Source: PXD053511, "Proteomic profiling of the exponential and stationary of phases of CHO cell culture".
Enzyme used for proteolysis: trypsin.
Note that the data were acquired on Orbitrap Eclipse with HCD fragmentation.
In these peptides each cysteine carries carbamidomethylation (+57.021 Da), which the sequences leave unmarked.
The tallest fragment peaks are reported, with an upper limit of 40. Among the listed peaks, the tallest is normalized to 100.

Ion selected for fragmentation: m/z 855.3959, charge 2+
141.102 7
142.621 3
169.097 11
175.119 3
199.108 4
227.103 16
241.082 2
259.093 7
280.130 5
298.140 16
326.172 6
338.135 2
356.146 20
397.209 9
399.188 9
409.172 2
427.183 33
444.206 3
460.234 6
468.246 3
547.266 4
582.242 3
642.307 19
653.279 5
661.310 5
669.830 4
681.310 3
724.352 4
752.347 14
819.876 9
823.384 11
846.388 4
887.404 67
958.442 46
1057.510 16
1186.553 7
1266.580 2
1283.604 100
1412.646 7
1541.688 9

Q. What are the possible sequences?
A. APEEPEVAPENSPMGR (99%)

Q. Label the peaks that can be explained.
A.
y1+ 175.119
y4+ 460.234
y5+ 547.266
y6+ 661.310
y8+ 887.404
y8++ 444.206
y9+ 958.442
y10+ 1057.510
y11+ 1186.553
y12+ 1283.604
y12++ 642.307
y13+ 1412.646
y14+ 1541.688
y15++ 819.876
b2+ 169.097
b3+ 298.140
b4+ 427.183
b6+ 653.279
b7+ 752.347
b8+ 823.384
y12-NH3+ 1266.580
b3-H2O+ 280.130
b4-H2O+ 409.172
a2+ 141.102
a4+ 399.188
a7+ 724.352
prec-H2O++ 846.388
int(PE-CO) 199.108
int(PE) 227.103
int(EE-H2O) 241.082
int(EE) 259.093
int(PEV) 326.172
int(PEE-H2O) 338.135
int(PEE) 356.146
int(PEVA) 397.209
int(PEEPE) 582.242
int(PEEPEV) 681.310

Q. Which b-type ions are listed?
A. b2, b3, b4, b6, b7 and b8.

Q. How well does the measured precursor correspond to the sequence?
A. The m/z should be 855.3936 in theory, so the error is +2.7 ppm.

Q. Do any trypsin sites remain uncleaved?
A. No missed cleavages.

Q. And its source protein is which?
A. Tumor necrosis factor receptor superfamily member 10B (LOC100770489, A0A9J7F3H4), residues 250 to 265.